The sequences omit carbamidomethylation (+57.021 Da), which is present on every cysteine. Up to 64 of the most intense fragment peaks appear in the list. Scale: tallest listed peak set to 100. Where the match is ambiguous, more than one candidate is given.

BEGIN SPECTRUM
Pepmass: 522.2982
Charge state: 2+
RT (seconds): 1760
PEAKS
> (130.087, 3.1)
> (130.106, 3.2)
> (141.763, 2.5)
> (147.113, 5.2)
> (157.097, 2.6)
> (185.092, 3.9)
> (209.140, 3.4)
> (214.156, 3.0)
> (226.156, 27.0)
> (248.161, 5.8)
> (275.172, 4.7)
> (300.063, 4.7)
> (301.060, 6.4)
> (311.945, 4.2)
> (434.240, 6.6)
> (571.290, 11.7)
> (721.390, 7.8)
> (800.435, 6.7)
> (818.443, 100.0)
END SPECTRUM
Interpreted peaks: 130.087 y1-17 | 147.113 y1 | 157.097 internal-PS-28 | 185.092 internal-PS | 226.156 b2 | 248.161 y2 | 434.240 y3 | 571.290 internal-PSISW | 721.390 y6 | 800.435 y7-18 | 818.443 y7
Top candidate: PKPSISWTK
Estimated confidence: almost certain
Mods: none | Molecular formula: C49H78N12O13 | Mass error: +0.7 ppm | Intensity explained: 85% | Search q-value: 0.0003 | Observed mass: 1042.582 Da

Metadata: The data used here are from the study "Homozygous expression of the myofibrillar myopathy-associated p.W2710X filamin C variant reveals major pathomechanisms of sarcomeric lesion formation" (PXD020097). The sample under study is from Mus musculus. The sample: material: soleus muscle fiber sarcoplasm, laser-microdissected; extract: tryptic digest. The enzyme used for digestion was trypsin. Acquired on Q Exactive.